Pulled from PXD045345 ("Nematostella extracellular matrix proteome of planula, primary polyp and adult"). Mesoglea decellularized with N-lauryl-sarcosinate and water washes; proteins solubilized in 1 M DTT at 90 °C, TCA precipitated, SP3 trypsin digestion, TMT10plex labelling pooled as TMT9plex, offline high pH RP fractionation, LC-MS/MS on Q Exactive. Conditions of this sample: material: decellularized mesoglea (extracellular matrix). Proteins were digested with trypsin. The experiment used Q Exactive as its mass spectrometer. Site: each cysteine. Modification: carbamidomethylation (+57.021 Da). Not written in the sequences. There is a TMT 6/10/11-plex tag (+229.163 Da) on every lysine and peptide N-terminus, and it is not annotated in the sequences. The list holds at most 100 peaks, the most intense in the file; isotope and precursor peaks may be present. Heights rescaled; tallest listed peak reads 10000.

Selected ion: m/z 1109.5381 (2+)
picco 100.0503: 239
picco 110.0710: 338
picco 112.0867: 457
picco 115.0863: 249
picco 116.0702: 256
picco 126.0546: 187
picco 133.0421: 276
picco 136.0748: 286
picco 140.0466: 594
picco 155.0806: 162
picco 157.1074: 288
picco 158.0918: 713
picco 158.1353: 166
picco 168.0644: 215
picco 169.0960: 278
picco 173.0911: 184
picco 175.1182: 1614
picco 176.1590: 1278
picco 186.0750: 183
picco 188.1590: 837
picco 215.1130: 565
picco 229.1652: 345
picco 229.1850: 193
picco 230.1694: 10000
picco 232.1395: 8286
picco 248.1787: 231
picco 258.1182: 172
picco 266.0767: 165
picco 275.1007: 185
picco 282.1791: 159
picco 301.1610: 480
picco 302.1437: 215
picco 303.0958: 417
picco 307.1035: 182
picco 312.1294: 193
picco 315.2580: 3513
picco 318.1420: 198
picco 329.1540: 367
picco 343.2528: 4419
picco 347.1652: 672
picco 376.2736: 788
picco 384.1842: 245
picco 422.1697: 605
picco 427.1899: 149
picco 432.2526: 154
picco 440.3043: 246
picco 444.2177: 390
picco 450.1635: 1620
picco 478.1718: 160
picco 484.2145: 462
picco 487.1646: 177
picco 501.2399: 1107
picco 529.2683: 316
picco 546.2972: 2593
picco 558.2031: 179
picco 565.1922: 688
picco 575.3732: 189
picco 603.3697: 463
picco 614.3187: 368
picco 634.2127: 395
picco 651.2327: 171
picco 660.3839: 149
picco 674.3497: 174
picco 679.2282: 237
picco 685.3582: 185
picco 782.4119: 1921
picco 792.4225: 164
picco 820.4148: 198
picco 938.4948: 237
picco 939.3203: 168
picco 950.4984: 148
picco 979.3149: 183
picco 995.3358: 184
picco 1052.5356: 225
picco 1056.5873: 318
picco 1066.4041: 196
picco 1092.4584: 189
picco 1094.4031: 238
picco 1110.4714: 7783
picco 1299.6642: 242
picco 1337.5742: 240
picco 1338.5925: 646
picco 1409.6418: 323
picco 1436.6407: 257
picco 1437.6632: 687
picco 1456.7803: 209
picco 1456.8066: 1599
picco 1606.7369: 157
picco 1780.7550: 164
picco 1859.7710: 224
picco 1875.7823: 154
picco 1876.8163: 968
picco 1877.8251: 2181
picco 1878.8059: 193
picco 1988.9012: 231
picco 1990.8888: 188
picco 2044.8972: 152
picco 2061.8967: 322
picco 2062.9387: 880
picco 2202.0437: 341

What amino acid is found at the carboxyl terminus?
R = arginine.

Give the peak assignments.
- y1 +R, 175.1182
- y2 +G, 232.1395
- y3 +N[+0.9840], 347.1652
- y4 +P, 444.2177
- y5 +G, 501.2399
- y6 +I, 614.3187
- y7 +A, 685.3582
- y8 +P, 782.4119
- y10 +GV, 938.4948
- y11 +N, 1052.5356
- y17, 1875.7823
- b1 +L, 343.2528
- b2 +P, 440.3043
- b3 +Y, 603.3697
- b4 +G, 660.3839
- b5 +C, 820.4148
- b9, 1337.5742
- b10 +V, 1436.6407
- y1-H2O, 157.1074
- y1-NH3, 158.0918
- y2-NH3, 215.1130
- y3-H2O, 329.1540
- y4-NH3, 427.1899
- y5-NH3, 484.2145
- a1, 315.2580
- a3, 575.3732
- a5, 792.4225
- internal GP, 155.0806
- internal PA, 169.0960
- internal PAI, 282.1791
- internal PYG, 318.1420
- internal PYGC, 478.1718
- immonium R-NH3, 112.0867
- immonium C(cam), 133.0421
- immonium Y, 136.0748
- cleaved tag, 230.1694

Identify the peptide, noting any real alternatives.
1. LPYGCCWNGVPAIGPN[+0.9840]GR, very high, 99%